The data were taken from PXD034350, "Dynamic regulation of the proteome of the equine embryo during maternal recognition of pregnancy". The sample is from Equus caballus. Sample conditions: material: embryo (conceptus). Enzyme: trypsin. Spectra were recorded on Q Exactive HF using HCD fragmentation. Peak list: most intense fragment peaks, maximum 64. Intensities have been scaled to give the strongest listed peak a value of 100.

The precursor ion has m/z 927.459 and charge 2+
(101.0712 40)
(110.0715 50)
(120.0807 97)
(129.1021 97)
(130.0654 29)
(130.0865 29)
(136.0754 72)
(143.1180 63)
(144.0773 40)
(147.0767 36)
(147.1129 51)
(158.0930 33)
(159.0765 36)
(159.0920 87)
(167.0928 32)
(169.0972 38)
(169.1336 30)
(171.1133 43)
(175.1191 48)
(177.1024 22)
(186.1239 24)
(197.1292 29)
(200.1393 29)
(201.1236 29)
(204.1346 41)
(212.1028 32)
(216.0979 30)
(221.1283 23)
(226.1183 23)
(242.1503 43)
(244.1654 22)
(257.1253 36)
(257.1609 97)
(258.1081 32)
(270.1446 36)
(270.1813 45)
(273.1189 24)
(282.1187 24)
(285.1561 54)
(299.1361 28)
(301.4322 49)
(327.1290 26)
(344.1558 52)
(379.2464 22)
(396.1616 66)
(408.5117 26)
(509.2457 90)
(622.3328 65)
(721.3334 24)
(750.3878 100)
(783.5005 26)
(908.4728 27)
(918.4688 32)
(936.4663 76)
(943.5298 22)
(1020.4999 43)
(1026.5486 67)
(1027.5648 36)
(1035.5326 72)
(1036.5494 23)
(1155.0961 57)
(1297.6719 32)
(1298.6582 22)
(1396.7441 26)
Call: (+57.02)-SHNILQWVLQTDSQQ (confidence 70%); else SH(+57.02)NILQWVLQTDSQQ (confidence 5%); else anything else (confidence 25%)
These differ only in where the modification sits.
Neutral mass: 1852.903 Da
Fragment assignments (first sequence): {"y1": 147.0767, "b2": 282.1187, "b3": 396.1616, "b4": 509.2457, "b5": 622.3328, "b6": 750.3878, "b7": 936.4663, "b8": 1035.5326, "y2-H2O": 257.1253, "y2-NH3": 258.1081, "y3-H2O": 344.1558, "a7": 908.4728, "imm. Q": 101.0712, "imm. H": 110.0715, "imm. W": 159.0920}